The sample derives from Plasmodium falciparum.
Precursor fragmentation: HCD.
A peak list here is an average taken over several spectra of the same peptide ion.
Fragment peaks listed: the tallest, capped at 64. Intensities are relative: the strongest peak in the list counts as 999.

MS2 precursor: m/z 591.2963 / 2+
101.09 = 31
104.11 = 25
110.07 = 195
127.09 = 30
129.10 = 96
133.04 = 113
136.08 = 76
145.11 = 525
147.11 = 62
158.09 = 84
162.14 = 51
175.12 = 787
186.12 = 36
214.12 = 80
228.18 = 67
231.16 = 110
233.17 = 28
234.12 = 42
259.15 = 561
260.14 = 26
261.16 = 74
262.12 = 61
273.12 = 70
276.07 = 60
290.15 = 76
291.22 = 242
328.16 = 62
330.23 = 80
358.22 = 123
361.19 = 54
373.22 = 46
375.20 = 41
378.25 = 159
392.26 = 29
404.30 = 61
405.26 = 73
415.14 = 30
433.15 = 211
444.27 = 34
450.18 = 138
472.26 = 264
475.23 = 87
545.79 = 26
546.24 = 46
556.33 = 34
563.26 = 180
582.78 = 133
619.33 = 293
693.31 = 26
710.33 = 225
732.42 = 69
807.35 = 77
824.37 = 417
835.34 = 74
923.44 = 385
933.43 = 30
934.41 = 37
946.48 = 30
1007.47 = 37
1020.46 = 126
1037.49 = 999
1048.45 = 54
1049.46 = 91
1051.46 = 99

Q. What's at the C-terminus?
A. Arginine, R.

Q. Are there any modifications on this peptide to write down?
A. Yes, the peptide has an iTRAQ 4-plex tag on the N-terminus and carbamidomethylation on C6.

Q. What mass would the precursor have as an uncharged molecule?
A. A neutral mass of 1180.578 Da follows from (m/z − 1.00728) × 2.

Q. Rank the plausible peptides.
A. (+144.10)-NVNFIC(+57.02)DR
Chance of being right: 0.99
Also possible: none

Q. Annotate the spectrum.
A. imm(C(cam)) 133.04, cleaved tag 145.11, y(1)-NH3 158.09, y(1) 175.12, int VN-CO 186.12, int VN 214.12, a(1) 231.16, int FI-CO 233.17, int NF-CO 234.12, b(1) 259.15, int FI 261.16, int NF 262.12, y(2)-NH3 273.12, int C(+57.02)D 276.07, y(2) 290.15, a(2) 330.23, b(2) 358.22, int VNF 361.19, int NFI 375.20, y(3)-NH3 433.15, a(3) 444.27, y(3) 450.18, b(3) 472.26, y(4)-NH3 546.24, y(4) 563.26, p-NH3++ 582.78, b(4) 619.33, y(5)-NH3 693.31, y(5) 710.33, b(5) 732.42, y(6)-NH3 807.35, y(6) 824.37, y(7) 923.44, b(7) 1007.47

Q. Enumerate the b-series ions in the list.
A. b1, b2, b3, b4, b5 and b7.

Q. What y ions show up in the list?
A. y1, y2, y3, y4, y5, y6 and y7.

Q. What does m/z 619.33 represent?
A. The ion b(4) accounts for m/z 619.33: the first 4 residues (NVNF), charge 1+.